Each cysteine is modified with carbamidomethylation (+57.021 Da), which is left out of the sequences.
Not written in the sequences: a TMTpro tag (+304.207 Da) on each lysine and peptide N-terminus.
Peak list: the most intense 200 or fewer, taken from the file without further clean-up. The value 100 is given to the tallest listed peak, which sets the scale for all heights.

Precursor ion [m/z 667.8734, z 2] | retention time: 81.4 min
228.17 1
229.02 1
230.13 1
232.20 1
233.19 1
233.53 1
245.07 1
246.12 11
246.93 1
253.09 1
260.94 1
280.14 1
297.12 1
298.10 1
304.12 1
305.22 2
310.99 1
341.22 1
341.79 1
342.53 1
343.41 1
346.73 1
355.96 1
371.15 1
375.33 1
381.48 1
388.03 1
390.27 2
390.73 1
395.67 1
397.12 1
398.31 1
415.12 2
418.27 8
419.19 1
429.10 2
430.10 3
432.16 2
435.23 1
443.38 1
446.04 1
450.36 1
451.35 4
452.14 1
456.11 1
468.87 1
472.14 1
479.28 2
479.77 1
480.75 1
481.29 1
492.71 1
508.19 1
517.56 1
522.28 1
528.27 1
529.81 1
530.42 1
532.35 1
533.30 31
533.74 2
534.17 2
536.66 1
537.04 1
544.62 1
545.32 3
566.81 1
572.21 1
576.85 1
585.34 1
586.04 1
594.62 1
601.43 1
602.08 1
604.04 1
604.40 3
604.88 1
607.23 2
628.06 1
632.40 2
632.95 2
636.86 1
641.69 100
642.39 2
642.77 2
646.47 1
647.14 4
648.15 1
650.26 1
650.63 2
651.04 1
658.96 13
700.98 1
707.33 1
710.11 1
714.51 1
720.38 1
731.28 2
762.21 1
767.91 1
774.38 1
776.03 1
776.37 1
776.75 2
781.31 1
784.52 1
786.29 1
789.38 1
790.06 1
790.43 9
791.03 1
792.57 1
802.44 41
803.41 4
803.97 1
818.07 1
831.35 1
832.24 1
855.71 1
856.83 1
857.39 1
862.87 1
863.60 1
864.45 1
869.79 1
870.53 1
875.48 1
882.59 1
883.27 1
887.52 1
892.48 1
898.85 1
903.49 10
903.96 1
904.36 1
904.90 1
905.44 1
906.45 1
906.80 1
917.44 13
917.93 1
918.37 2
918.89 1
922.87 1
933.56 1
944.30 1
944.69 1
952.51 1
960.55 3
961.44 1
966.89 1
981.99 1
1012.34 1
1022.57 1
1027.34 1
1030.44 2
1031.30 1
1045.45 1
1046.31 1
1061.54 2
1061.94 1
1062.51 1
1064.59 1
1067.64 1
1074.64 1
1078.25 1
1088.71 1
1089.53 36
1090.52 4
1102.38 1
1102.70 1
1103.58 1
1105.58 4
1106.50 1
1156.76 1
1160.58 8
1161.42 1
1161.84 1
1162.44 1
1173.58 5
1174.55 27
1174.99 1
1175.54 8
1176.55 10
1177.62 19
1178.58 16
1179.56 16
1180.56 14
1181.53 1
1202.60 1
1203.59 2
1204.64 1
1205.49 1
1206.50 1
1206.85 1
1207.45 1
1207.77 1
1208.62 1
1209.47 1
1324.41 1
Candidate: IDAWLGEAR, probability 99%
Modifications: only the fixed ones
Formula: C54[13C]7H96N14[15N]2O17
Monoisotopic mass: 1333.7315 Da
Precursor error: +0.6 ppm
Bonds covered: 8 of 8
Source protein: FAD-binding domain-containing protein (KY5_0682c, A0A291Q1T5)
Position in protein: 190-198
Organism: Streptomyces formicae
Measured neutral mass: 1333.732 Da
Order not shown by the fragments: none
Peaks accounted for:
mz,ion
802.44,y7
1089.53,b7
533.30,b2
658.96,prec-H2O++
917.44,y8
246.12,y2
903.49,b5
790.43,b4
418.27,b1
1160.58,b8
803.41,y7 M+1
1090.52,b7 M+1
960.55,b6
604.40,b3
545.32,y5
415.12,y4-NH3
1161.42,b8 M+1
961.44,b6 M+1
419.19,b1 M+1

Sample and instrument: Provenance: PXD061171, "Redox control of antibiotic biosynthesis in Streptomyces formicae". The biological source of the sample is Streptomyces formicae. The proteins had been digested by trypsin. Spectra were acquired by CID fragmentation; the instrument was Orbitrap Eclipse. Fragment m/z values are accurate only to about 0.5.